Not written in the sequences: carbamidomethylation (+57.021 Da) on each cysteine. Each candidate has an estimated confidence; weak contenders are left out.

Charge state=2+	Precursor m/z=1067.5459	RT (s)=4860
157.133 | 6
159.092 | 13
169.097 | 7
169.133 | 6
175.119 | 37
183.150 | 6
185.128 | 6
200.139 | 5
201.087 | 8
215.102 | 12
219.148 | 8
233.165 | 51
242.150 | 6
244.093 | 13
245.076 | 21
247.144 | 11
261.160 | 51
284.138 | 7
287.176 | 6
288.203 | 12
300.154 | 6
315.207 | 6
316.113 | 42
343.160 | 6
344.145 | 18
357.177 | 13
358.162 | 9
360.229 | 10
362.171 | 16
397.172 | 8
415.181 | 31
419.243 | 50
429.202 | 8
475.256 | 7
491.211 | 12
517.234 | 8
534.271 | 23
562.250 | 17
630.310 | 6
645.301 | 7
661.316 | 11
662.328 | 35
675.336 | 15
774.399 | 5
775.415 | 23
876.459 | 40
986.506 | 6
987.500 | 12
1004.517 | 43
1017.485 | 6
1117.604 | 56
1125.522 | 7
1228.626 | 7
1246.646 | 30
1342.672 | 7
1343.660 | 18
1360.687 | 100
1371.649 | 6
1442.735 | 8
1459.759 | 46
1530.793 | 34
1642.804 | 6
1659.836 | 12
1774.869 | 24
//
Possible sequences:
* IFVDEAVNELQTIQDMLR [99%]
Formula: C93H152N24O31S | Matched intensity: 87% | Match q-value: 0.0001 | From protein: Ribosomal protein uL3 glutamine methyltransferase (prmB, P39199) | Location: 4-21 | Observed mass: 2133.077 Da | Order not fixed by the main ion series: I1-F2
Ion assignments: 175.119 y1, 201.087 internal EA, 215.102 internal VD, 219.148 internal FV-CO, 233.165 a2, 242.150 internal LQ, 244.093 internal NE, 245.076 internal DE, 247.144 internal FV, 261.160 b2, 288.203 y2, 300.154 internal EAV, 316.113 internal DEA, 343.160 internal VNE, 344.145 internal VDE, 357.177 internal NEL, 360.229 b3, 362.171 internal FVD, 415.181 internal VDEA, 419.243 y3, 475.256 b4, 491.211 internal FVDE, 534.271 y4, 645.301 y5-NH3, 662.328 y5, 675.336 b6, 774.399 b7, 775.415 y6, 876.459 y7, 986.506 y8-H2O, 987.500 y8-NH3, 1004.517 y8, 1017.485 b9, 1117.604 y9, 1228.626 y10-H2O, 1246.646 y10, 1343.660 y11-NH3, 1360.687 y11, 1442.735 y12-NH3, 1459.759 y12, 1530.793 y13, 1642.804 y14-NH3, 1659.836 y14, 1774.869 y15

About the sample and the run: Taxonomy: Escherichia coli. Cleaved with trypsin. Which instrument and fragmentation? Q Exactive and HCD.